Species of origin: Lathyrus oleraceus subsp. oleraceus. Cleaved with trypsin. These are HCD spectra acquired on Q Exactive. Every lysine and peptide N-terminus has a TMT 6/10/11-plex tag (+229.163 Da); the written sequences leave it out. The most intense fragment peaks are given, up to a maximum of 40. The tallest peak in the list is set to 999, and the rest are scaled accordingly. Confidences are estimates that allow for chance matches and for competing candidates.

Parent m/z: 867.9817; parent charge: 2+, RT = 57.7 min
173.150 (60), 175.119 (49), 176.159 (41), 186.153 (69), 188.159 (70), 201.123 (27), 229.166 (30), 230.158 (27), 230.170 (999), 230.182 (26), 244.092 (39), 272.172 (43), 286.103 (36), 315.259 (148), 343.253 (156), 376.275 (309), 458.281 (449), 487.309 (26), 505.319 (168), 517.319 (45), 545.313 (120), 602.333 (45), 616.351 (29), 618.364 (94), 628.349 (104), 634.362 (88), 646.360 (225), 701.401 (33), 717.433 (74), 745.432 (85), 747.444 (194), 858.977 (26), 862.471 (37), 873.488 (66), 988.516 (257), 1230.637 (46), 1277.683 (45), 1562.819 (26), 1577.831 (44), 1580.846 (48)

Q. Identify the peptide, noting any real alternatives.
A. LDSTVQDLEEK
Confidence in the match: 0.99

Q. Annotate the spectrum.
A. 201.123 -> int(TV) | 230.170 -> whole tag | 244.092 -> int(QD) | 315.259 -> a(1) | 343.253 -> b(1) | 376.275 -> y(1) | 458.281 -> b(2) | 487.309 -> y(2)-H2O | 505.319 -> y(2) | 517.319 -> a(3) | 545.313 -> b(3) | 616.351 -> y(3)-H2O | 618.364 -> a(4) | 628.349 -> b(4)-H2O | 634.362 -> y(3) | 646.360 -> b(4) | 717.433 -> a(5) | 745.432 -> b(5) | 747.444 -> y(4) | 858.977 -> precursor-H2O++ | 862.471 -> y(5) | 873.488 -> b(6) | 988.516 -> b(7) | 1230.637 -> b(9) | 1277.683 -> y(9)

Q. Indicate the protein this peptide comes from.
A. Prefoldin subunit 6 (KIW84_022649, A0A9D4YBQ3, Pisum sativum), residues 94 to 104.

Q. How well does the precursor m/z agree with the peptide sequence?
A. The m/z should be 867.9799 in theory, so the error is +2.0 ppm.

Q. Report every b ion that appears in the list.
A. b1, b2, b3, b4, b5, b6, b7 and b9.

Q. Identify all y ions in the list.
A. y1, y2, y3, y4, y5 and y9.